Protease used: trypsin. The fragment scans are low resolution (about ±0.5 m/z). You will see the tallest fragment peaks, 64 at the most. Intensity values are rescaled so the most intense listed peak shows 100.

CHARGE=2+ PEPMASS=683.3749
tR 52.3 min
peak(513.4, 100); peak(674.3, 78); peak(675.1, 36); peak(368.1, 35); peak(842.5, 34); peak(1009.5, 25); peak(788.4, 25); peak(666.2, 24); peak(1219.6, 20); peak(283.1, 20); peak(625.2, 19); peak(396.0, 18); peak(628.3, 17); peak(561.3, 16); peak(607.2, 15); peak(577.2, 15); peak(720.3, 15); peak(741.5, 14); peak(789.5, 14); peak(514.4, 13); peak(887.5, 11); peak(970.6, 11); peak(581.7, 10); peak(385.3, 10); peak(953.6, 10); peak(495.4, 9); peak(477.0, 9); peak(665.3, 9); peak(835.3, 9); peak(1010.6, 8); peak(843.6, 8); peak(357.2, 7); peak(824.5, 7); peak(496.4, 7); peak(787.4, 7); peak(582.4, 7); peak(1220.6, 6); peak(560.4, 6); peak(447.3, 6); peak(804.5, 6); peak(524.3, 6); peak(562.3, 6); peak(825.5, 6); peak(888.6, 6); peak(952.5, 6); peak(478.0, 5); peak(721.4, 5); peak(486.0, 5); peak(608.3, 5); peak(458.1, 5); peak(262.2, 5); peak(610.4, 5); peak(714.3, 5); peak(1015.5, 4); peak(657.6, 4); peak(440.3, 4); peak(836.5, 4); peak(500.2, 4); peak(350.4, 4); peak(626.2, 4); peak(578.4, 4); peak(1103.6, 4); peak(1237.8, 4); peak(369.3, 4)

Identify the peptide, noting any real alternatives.
[Gln->pyro-Glu]-QGNIQTLDRPIK [almost certain, 99%]

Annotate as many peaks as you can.
283.1 = b3+ | 357.2 = y3+ | 368.1 = a4+ | 477.0 = y8-H2O++ | 486.0 = y8++ | 495.4 = y4-H2O+ | 513.4 = y4+ | 514.4 = y4+ 13C | 524.3 = b5+ | 607.2 = b6-H2O+ | 625.2 = b6+ | 626.2 = b6+ 13C | 628.3 = y5+ | 674.3 = prec-H2O++ | 720.3 = b7-H2O+ | 741.5 = y6+ | 824.5 = y7-H2O+ | 842.5 = y7+ | 843.6 = y7+ 13C | 952.5 = y8-H2O+ | 953.6 = y8-NH3+ | 970.6 = y8+ | 1009.5 = b9+ | 1010.6 = b9+ 13C | 1219.6 = b11+ | 1220.6 = b11+ 13C

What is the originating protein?
Potassium channel tetramerization domain containing 16 (Kctd16, A0ABK0M5I7, Rattus norvegicus), residues 335 to 346; number of other genes with the same peptide: 1.

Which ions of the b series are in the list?
b3, b5, b6, b9 and b11.

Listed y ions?
y3, y4, y5, y6, y7 and y8.